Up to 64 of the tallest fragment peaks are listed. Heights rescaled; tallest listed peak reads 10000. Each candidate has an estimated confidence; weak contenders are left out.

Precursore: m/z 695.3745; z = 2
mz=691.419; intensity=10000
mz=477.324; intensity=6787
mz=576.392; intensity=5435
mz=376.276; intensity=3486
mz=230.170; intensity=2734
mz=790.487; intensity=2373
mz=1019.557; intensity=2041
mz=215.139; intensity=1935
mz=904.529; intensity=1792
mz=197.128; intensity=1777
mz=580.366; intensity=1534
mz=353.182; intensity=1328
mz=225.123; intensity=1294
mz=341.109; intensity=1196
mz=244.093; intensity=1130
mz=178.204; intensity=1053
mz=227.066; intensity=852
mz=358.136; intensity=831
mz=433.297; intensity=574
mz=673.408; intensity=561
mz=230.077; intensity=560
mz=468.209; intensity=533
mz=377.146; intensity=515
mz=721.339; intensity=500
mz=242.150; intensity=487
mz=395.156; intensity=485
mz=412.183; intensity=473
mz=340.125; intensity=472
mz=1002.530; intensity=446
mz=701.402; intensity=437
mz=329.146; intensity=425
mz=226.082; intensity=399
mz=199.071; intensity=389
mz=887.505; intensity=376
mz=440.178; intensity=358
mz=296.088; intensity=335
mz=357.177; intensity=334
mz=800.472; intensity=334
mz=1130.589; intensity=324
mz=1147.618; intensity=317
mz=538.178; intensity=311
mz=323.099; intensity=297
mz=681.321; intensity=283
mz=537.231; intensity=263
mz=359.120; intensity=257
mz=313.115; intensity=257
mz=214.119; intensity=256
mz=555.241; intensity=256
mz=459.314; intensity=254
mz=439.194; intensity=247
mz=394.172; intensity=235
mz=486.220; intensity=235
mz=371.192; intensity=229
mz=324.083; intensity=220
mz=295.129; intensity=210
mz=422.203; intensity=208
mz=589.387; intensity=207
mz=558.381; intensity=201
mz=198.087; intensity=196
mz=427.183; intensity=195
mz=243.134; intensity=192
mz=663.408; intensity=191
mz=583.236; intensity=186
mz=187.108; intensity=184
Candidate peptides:
1. ELQDNVDVTK(tmt) 0.99
Chemical formula: C56[13C]4H101N14[15N]O22 | Calculated mass: 1388.7350 Da | Error: -0.4 ppm | Cleavages seen: 8 of 9 | Species: Mus musculus | Observed mass: 1388.734 Da | Order not shown by the fragments: E1-L2
Fragment matches:
y1: 376.276
y2: 477.324
y3: 576.392
y4: 691.419
y5: 790.487
y6: 904.529
y7: 1019.557
y8: 1147.618
b2: 243.134
b3: 371.192
b4: 486.220
y2-18: 459.314
y3-18: 558.381
y4-18: 673.408
y6-17: 887.505
y7-17: 1002.530
y8-17: 1130.589
b2-18: 225.123
b3-18: 353.182
b4-18: 468.209
b5-17: 583.236
b6-18: 681.321
a2: 215.139
internal NV: 214.119
internal DN: 230.077
internal LQ: 242.150
internal QD: 244.093
internal DNV: 329.146
internal LQD: 357.177
internal QDN: 358.136
intact tag: 230.170

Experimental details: The sample comes from Mus musculus. The sample: run type: fraction series; material: liver; genotype: Hlcs floxed; time: 24 h fasted; tmt mix: eGFP-injected control and iCre-injected Hlcs liver knockout; fraction: 13. Protease used: trypsin. Fragmentation: HCD; instrument: Orbitrap Fusion Lumos.